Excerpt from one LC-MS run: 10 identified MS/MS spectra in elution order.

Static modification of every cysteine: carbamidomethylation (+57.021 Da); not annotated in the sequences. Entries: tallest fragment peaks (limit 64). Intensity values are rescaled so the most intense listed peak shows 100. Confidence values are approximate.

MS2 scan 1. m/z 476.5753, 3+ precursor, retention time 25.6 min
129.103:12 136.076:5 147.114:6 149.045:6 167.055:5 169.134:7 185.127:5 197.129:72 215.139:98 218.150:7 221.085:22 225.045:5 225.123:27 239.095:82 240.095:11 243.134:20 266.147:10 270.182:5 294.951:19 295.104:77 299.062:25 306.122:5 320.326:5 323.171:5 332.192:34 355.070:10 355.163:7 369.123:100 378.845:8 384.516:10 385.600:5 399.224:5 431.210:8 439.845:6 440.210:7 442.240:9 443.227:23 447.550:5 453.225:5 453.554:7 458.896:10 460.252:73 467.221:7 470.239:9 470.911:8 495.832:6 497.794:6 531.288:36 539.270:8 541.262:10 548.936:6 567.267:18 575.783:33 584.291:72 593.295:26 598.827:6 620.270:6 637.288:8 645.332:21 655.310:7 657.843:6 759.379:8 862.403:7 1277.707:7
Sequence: ELPVTENNAQNAK
Estimated probability: 99%
Calculated mass: 1426.7052 Da
Protein: Uncharacterized protein C19orf44 (C19orf44, Q9H6X5)
Species: Homo sapiens
Stretches of unproven order: E1-L2, P3-E6
Assignments: 147.114 [y1], 218.150 [y2], 332.192 [y3], 460.252 [y4], 531.288 [y5], 266.147 [y5^2+], 645.332 [y6], 323.171 [y6^2+], 759.379 [y7], 593.295 [y11^2+], 243.134 [b2], 129.103 [y1-18], 442.240 [y4-18], 443.227 [y4-17], 584.291 [y11-18^2+], 225.123 [b2-18], 215.139 [a2], 541.262 [internal-PVTEN]

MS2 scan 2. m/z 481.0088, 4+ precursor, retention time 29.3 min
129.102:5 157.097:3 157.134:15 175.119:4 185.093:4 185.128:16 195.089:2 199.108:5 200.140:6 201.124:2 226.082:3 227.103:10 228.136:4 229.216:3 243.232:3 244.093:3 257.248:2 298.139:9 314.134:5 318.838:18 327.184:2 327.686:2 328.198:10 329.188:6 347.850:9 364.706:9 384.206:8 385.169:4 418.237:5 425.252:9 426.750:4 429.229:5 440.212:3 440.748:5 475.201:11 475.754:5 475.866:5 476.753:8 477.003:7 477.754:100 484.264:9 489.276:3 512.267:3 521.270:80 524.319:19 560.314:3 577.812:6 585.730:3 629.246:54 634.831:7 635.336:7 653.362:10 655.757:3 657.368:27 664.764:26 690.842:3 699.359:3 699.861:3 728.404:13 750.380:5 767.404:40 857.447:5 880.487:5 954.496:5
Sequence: KQAPVENISPEAPAGKER
Estimated probability: 99%
Calculated mass: 1920.0065 Da
Protein: Uncharacterized protein C19orf44 (C19orf44, Q9H6X5)
Species: Homo sapiens
Stretches of unproven order: K1-A3, G15-E17
Assignments: 175.119 [y1], 489.276 [y4], 560.314 [y5], 657.368 [y6], 329.188 [y6^2+], 728.404 [y7], 364.706 [y7^2+], 857.447 [y8], 429.229 [y8^2+], 954.496 [y9], 477.754 [y9^2+], 318.838 [y9^3+], 521.270 [y10^2+], 347.850 [y10^3+], 577.812 [y11^2+], 634.831 [y12^2+], 699.359 [y13^2+], 328.198 [b3], 425.252 [b4], 524.319 [b5], 653.362 [b6], 327.184 [b6^2+], 767.404 [b7], 384.206 [b7^2+], 880.487 [b8], 440.748 [b8^2+], 484.264 [b9^2+], 512.267 [y10-18^2+], 690.842 [y13-17^2+], 750.380 [b7-17], 475.754 [b9-17^2+], 476.753 [prec-17^4+], 157.097 [internal-SP-28], 185.093 [internal-SP], 199.108 [internal-PE-28], 200.140 [internal-NI-28], 201.124 [internal-IS], 226.082 [internal-EN-18], 227.103 [internal-PE], 228.136 [internal-NI], 244.093 [internal-EN], 298.139 [internal-PEA], 314.134 [internal-SPE], 385.169 [internal-SPEA], 440.212 [internal-PVEN], 477.003 [prec-17^4+ isotope], 635.336 [y12^2+ isotope], 699.861 [y13^2+ isotope]

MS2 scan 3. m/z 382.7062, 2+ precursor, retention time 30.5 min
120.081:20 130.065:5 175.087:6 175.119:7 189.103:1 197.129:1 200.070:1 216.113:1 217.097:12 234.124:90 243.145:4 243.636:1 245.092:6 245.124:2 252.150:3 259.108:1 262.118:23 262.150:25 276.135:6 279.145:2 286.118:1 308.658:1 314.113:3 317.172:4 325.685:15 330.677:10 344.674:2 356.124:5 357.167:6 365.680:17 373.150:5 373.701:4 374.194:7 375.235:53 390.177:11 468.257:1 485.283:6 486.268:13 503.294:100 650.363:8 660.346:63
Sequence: NFQISR
Estimated probability: 98%
Calculated mass: 763.3977 Da
Protein: Uncharacterized protein C19orf44 (C19orf44, Q9H6X5)
Species: Homo sapiens
Stretches of unproven order: none
Assignments: 175.119 [y1], 262.150 [y2], 375.235 [y3], 503.294 [y4], 252.150 [y4^2+], 650.363 [y5], 325.685 [y5^2+], 262.118 [b2], 390.177 [b3], 245.124 [y2-17], 485.283 [y4-18], 486.268 [y4-17], 243.145 [y4-18^2+], 243.636 [y4-17^2+], 317.172 [y5-17^2+], 245.092 [b2-17], 373.150 [b3-17], 234.124 [a2], 373.701 [prec-18^2+], 374.194 [prec-17^2+], 276.135 [internal-FQ], 120.081 [imm. F]

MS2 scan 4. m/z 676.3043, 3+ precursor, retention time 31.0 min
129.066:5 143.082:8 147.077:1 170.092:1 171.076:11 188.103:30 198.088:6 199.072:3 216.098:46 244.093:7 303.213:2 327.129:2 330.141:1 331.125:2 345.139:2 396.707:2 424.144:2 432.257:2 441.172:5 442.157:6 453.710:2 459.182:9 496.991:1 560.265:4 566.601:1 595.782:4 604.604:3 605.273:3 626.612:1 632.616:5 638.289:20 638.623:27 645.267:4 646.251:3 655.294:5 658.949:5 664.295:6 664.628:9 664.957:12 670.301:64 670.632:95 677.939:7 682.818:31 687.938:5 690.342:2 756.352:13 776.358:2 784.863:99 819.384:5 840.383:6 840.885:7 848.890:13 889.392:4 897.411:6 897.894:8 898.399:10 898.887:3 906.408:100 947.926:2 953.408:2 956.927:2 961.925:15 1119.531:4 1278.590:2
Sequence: NTN(deam)QGFSSANVSEEEERK
Estimated probability: 95%
Calculated mass: 2025.8876 Da
Protein: Uncharacterized protein C19orf44 (C19orf44, Q9H6X5)
Species: Homo sapiens
Stretches of unproven order: N10-V11, R17-K18
Assignments: 303.213 [y2], 432.257 [y3], 690.342 [y5], 819.384 [y6], 906.408 [y7], 453.710 [y7^2+], 1119.531 [y9], 560.265 [y9^2+], 595.782 [y10^2+], 682.818 [y12^2+], 756.352 [y13^2+], 784.863 [y14^2+], 848.890 [y15^2+], 604.604 [y16^3+], 956.927 [y17^2+], 638.289 [y17^3+], 216.098 [b2], 331.125 [b3], 459.182 [b4], 889.392 [y7-17], 776.358 [y14-17^2+], 840.383 [y15-17^2+], 897.894 [y16-17^2+], 947.926 [y17-18^2+], 198.088 [b2-18], 199.072 [b2-17], 441.172 [b4-18], 442.157 [b4-17], 645.267 [b6-18], 646.251 [b6-17], 188.103 [a2], 670.301 [prec-18^3+], 670.632 [prec-17^3+], 244.093 [internal-N(deam)Q], 327.129 [internal-TN(deam)Q-18], 345.139 [internal-TN(deam)Q], 638.623 [y17^3+ isotope], 840.885 [y15-17^2+ isotope], 898.399 [y16-17^2+ isotope]

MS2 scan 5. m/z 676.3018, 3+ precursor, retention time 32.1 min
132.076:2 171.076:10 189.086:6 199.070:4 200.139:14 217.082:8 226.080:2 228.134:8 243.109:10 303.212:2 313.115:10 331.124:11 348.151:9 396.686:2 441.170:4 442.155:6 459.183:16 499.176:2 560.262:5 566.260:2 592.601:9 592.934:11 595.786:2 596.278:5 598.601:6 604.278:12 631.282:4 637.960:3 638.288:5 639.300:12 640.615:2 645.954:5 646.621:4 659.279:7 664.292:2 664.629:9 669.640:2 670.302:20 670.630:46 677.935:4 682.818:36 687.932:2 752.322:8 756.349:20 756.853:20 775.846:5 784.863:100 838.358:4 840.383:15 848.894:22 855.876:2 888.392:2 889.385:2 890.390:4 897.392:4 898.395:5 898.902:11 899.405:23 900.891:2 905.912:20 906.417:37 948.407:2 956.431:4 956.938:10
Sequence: N(deam)TNQGFSSANVSEEEERK
Estimated probability: 99%
Calculated mass: 2025.8876 Da
Protein: Uncharacterized protein C19orf44 (C19orf44, Q9H6X5)
Species: Homo sapiens
Stretches of unproven order: N10-V11, S12-E16, R17-K18
Assignments: 303.212 [y2], 906.417 [y7], 560.262 [y9^2+], 595.786 [y10^2+], 639.300 [y11^2+], 682.818 [y12^2+], 756.349 [y13^2+], 784.863 [y14^2+], 848.894 [y15^2+], 566.260 [y15^3+], 905.912 [y16^2+], 604.278 [y16^3+], 956.431 [y17^2+], 637.960 [y17^3+], 217.082 [b2], 331.124 [b3], 459.183 [b4], 889.385 [y7-17], 840.383 [y15-17^2+], 897.392 [y16-17^2+], 199.070 [b2-18], 313.115 [b3-18], 441.170 [b4-18], 442.155 [b4-17], 499.176 [b5-17], 189.086 [a2], 670.302 [prec-18^3+], 670.630 [prec-17^3+], 243.109 [internal-NQ], 756.853 [y13^2+ isotope]

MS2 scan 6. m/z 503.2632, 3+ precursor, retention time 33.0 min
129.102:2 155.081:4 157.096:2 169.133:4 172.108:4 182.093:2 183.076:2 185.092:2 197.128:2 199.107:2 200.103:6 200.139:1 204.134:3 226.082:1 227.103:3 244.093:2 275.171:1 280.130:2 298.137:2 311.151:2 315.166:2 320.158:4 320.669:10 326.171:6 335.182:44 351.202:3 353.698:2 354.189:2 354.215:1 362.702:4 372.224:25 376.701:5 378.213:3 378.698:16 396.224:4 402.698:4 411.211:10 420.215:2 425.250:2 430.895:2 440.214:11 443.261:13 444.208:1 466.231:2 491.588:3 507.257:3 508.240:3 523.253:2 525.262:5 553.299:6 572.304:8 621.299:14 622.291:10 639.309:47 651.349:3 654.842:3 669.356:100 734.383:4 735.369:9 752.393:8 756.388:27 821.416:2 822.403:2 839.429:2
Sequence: QAPVENISPEAPAGK
Estimated probability: 99%
Calculated mass: 1506.7678 Da
Protein: Uncharacterized protein C19orf44 (C19orf44, Q9H6X5)
Species: Homo sapiens
Stretches of unproven order: Q1-A2, P3-V4, G14-K15
Assignments: 204.134 [y2], 275.171 [y3], 372.224 [y4], 443.261 [y5], 572.304 [y6], 669.356 [y7], 335.182 [y7^2+], 756.388 [y8], 378.698 [y8^2+], 654.842 [y13^2+], 200.103 [b2], 396.224 [b4], 525.262 [b5], 639.309 [b6], 752.393 [b7], 839.429 [b8], 129.102 [y1-18], 354.215 [y4-18], 651.349 [y7-18], 182.093 [b2-18], 183.076 [b2-17], 280.130 [b3-17], 378.213 [b4-18], 507.257 [b5-18], 508.240 [b5-17], 621.299 [b6-18], 734.383 [b7-18], 735.369 [b7-17], 821.416 [b8-18], 822.403 [b8-17], 172.108 [a2], 157.096 [internal-SP-28], 169.133 [internal-PV-28], 185.092 [internal-SP], 197.128 [internal-PV], 199.107 [internal-PE-28], 226.082 [internal-EN-18], 227.103 [internal-PE], 244.093 [internal-EN], 298.137 [internal-PEA], 315.166 [internal-NIS], 326.171 [internal-PVE], 440.214 [internal-PVEN], 444.208 [internal-ENIS], 466.231 [internal-PEAPA], 523.253 [internal-PEAPAG], 553.299 [internal-PVENI]

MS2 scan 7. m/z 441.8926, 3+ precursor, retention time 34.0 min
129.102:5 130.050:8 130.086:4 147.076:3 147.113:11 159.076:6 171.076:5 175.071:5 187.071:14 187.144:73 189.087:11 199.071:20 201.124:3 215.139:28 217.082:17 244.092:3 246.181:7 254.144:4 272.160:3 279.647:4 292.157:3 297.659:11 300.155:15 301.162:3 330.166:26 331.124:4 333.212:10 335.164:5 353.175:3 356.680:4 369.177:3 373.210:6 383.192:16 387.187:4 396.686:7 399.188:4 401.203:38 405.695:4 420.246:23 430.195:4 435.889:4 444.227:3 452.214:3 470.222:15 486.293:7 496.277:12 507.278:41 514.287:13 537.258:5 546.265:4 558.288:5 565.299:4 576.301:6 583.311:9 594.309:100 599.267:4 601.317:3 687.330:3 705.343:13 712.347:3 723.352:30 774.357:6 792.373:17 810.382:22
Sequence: TLDALSESSSSVK
Estimated probability: 99%
Calculated mass: 1322.6565 Da
Protein: Uncharacterized protein C19orf44 (C19orf44, Q9H6X5)
Species: Homo sapiens
Stretches of unproven order: T1-L2
Assignments: 147.113 [y1], 246.181 [y2], 333.212 [y3], 420.246 [y4], 507.278 [y5], 254.144 [y5^2+], 594.309 [y6], 297.659 [y6^2+], 723.352 [y7], 810.382 [y8], 405.695 [y8^2+], 215.139 [b2], 330.166 [b3], 401.203 [b4], 514.287 [b5], 601.317 [b6], 129.102 [y1-18], 130.086 [y1-17], 576.301 [y6-18], 705.343 [y7-18], 353.175 [y7-18^2+], 792.373 [y8-18], 396.686 [y8-18^2+], 546.265 [y11-18^2+], 383.192 [b4-18], 496.277 [b5-18], 583.311 [b6-18], 712.347 [b7-18], 187.144 [a2], 373.210 [a4], 486.293 [a5], 435.889 [prec-18^3+], 147.076 [internal-SS-28], 159.076 [internal-DA-28], 175.071 [internal-SS], 187.071 [internal-DA], 189.087 [internal-SE-28], 199.071 [internal-SE-18], 201.124 [internal-LS], 217.082 [internal-SE], 272.160 [internal-ALS], 300.155 [internal-LDA], 387.187 [internal-DALS]

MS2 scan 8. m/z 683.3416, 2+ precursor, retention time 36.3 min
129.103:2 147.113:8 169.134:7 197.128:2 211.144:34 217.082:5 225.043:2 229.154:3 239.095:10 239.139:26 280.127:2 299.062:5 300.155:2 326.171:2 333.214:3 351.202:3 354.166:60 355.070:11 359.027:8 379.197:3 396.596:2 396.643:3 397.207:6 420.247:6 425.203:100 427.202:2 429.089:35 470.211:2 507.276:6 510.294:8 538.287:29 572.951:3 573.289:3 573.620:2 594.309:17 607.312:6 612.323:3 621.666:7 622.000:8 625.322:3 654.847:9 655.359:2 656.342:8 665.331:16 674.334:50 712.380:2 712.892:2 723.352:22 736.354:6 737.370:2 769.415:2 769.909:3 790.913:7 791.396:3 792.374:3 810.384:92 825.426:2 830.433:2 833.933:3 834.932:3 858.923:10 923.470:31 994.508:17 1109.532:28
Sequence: (ac)-TLDALSESSSSVK
Estimated probability: 99%
Calculated mass: 1364.6671 Da
Protein: Uncharacterized protein C19orf44 (C19orf44, Q9H6X5)
Species: Homo sapiens
Stretches of unproven order: T1-L2, S11-V12
Assignments: 147.113 [y1], 333.214 [y3], 420.247 [y4], 507.276 [y5], 594.309 [y6], 723.352 [y7], 810.384 [y8], 923.470 [y9], 994.508 [y10], 1109.532 [y11], 129.103 [y1-18], 792.374 [y8-18], 239.139 [b2-18], 354.166 [b3-18], 425.203 [b4-18], 538.287 [b5-18], 625.322 [b6-18], 229.154 [a2], 674.334 [prec-18^2+], 217.082 [internal-SE], 300.155 [internal-LDA]

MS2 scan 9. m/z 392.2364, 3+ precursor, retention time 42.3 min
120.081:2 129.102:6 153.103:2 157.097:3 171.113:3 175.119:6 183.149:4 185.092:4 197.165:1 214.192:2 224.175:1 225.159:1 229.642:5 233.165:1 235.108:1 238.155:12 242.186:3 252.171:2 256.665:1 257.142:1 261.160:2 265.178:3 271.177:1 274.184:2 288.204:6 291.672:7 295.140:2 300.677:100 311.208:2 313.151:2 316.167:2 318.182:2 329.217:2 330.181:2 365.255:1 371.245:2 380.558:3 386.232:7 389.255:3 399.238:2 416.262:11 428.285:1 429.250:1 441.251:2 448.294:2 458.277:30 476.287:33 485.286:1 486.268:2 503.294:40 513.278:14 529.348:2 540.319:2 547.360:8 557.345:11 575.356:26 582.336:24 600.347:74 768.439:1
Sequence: KLFSVPSQLR
Estimated probability: 99%
Calculated mass: 1173.6870 Da
Protein: Uncharacterized protein C19orf44 (C19orf44, Q9H6X5)
Species: Homo sapiens
Stretches of unproven order: K1-L2
Assignments: 175.119 [y1], 288.204 [y2], 416.262 [y3], 503.294 [y4], 600.347 [y5], 300.677 [y5^2+], 242.186 [b2], 389.255 [b3], 476.287 [b4], 575.356 [b5], 271.177 [y2-17], 399.238 [y3-17], 485.286 [y4-18], 486.268 [y4-17], 582.336 [y5-18], 291.672 [y5-18^2+], 768.439 [y7-18], 224.175 [b2-18], 225.159 [b2-17], 371.245 [b3-18], 458.277 [b4-18], 229.642 [b4-18^2+], 557.345 [b5-18], 214.192 [a2], 448.294 [a4], 547.360 [a5], 386.232 [prec-18^3+], 157.097 [internal-PS-28], 185.092 [internal-PS], 233.165 [internal-LF-28], 235.108 [internal-FS], 261.160 [internal-LF], 295.140 [internal-PSQ-18], 313.151 [internal-PSQ], 120.081 [imm. F]

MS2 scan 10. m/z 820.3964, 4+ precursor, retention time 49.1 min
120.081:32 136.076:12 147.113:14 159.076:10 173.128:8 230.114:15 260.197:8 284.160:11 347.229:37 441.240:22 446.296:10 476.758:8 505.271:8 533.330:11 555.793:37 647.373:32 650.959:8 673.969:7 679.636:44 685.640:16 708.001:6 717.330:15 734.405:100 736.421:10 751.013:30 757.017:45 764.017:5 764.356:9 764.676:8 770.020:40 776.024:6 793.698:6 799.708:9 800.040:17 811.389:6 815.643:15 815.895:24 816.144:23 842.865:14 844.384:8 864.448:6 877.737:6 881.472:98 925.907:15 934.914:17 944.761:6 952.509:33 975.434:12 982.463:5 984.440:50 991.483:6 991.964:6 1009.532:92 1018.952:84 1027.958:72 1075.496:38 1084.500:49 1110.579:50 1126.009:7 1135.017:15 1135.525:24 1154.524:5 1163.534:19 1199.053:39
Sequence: ADYPQSHVSSDTASHTPSVSITGAFSNSVSLK selected as M+1
Estimated probability: 90%
Calculated mass: 3276.5535 Da
Protein: Uncharacterized protein C19orf44 (C19orf44, Q9H6X5)
Species: Homo sapiens
Stretches of unproven order: A1-T16, P17-S18
Assignments: 147.113 [y1], 260.197 [y2], 347.229 [y3], 446.296 [y4], 533.330 [y5], 647.373 [y6], 734.405 [y7], 881.472 [y8], 441.240 [y8^2+], 952.509 [y9], 476.758 [y9^2+], 1009.532 [y10], 505.271 [y10^2+], 1110.579 [y11], 555.793 [y11^2+], 842.865 [b16^2+], 934.914 [b18^2+], 984.440 [b19^2+], 1027.958 [b20^2+], 685.640 [b20^3+], 1084.500 [b21^2+], 1135.017 [b22^2+], 757.017 [b22^3+], 1163.534 [b23^2+], 776.024 [b23^3+], 1199.053 [b24^2+], 799.708 [b24^3+], 877.737 [b26^3+], 944.761 [b28^3+], 864.448 [y8-17], 925.907 [b18-18^2+], 975.434 [b19-18^2+], 1018.952 [b20-18^2+], 1075.496 [b21-18^2+], 1126.009 [b22-18^2+], 1154.524 [b23-18^2+], 159.076 [a2], 815.643 [prec-18^4+], 815.895 [prec-17^4+], 230.114 [internal-TGA], 284.160 [internal-PSV], 120.081 [imm. F], 136.076 [imm. Y], 800.040 [b24^3+ isotope], 816.144 [prec-17^4+ isotope], 1135.525 [b22^2+ isotope]

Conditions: The sample under study is from Homo sapiens. Peptides were produced with trypsin as the protease. Dissociation method: HCD.